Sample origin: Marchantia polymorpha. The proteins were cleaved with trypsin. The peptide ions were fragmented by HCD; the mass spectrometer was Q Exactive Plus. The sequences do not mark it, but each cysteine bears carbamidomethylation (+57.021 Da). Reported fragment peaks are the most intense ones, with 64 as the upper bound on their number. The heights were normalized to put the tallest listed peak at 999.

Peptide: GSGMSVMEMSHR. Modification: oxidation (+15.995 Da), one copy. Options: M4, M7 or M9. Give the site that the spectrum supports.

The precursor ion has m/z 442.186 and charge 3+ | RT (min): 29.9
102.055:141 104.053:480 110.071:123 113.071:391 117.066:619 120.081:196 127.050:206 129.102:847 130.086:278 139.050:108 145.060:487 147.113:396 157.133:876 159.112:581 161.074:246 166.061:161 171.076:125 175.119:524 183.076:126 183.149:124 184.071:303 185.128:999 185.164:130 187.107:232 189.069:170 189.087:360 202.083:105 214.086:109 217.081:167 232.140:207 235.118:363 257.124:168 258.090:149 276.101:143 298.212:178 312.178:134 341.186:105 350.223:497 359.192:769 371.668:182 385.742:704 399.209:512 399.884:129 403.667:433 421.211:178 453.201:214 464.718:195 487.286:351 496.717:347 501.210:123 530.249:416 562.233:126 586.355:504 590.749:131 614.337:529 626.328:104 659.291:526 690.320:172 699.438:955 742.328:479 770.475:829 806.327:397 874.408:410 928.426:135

Modification site M7, peptide GSGMSVM(ox)EMSHR. Compatible with y4+ at 530.249 and y5+ at 659.291: M7. Not compatible: M9. What is seen for y6++ at 403.667, y8++ at 496.717 and y6+ at 806.327 fits M7 and does not fit M4.

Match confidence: firm, 99%
Peak annotations: E immonium 102.055; M immonium 104.053; H immonium 110.071; a2+ 117.066; b2-H2O+ 127.050; b2+ 145.060; y1+ 175.119; b3-H2O+ 184.071; b3+ 202.083; int(SGM-H2O) 258.090; int(SGM) 276.101; y2+ 312.178; y6-CH4SO++ 371.668; y3+ 399.209; y6++ 403.667; y7++ 453.201; y8-CH4SO++ 464.718; y8++ 496.717; b6-H2O+ 501.210; y4+ 530.249; y9++ 562.233; y10++ 590.749; y5+ 659.291; y6-CH4SO+ 742.328; y6+ 806.327; y8-CH4SO+ 928.426
Probably mixed in: IALVKPDK, charge 2, m/z 442.28; its peaks: y1+ 147.113; b2+ 185.128; b3+ 298.212; y3+ 359.192; y4+ 487.286; y5+ 586.355; y6+ 699.438; y7+ 770.475